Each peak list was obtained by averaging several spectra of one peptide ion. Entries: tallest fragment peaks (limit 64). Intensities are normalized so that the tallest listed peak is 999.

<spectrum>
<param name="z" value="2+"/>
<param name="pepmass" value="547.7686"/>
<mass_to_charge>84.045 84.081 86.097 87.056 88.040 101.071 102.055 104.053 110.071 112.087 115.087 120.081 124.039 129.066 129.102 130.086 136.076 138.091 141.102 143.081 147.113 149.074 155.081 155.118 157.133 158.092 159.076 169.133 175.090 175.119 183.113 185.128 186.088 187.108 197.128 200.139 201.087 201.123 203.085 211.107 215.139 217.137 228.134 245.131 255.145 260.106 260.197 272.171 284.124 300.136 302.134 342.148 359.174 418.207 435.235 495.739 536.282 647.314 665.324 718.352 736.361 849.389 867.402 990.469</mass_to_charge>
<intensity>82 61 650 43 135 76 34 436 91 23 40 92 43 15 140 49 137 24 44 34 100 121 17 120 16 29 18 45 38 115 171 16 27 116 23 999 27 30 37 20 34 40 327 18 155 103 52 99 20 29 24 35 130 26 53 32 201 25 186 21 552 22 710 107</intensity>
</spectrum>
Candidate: NLMAETYPR (confidence 0.99)
Mods: none
Formula: C47H75N13O15S
Explained intensity: 72%
Bond coverage: 7 of 8
Protein's organism: Escherichia coli
Order not shown by the fragments: N1-L2
Interpreted peaks:
84.045: imm. E-H2O
86.097: imm. L/I
87.056: a1
102.055: imm. E
104.053: imm. M
112.087: imm. R-NH3
136.076: imm. Y
158.092: y1-NH3
175.090: internal-MA-CO
175.119: y1
200.139: a2
201.087: internal-AE
203.085: internal-MA
211.107: b2-NH3
217.137: internal-LM-CO
228.134: b2
245.131: internal-LM
255.145: y2-NH3
272.171: y2
284.124: internal-AET-H2O
302.134: internal-AET
342.148: b3-NH3
359.174: b3
418.207: y3-NH3
435.235: y3
536.282: y4
647.314: y5-H2O
665.324: y5
718.352: y6-H2O
736.361: y6
849.389: y7-H2O
867.402: y7

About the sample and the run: Sample source (organism): Escherichia coli. Fragmentation | HCD.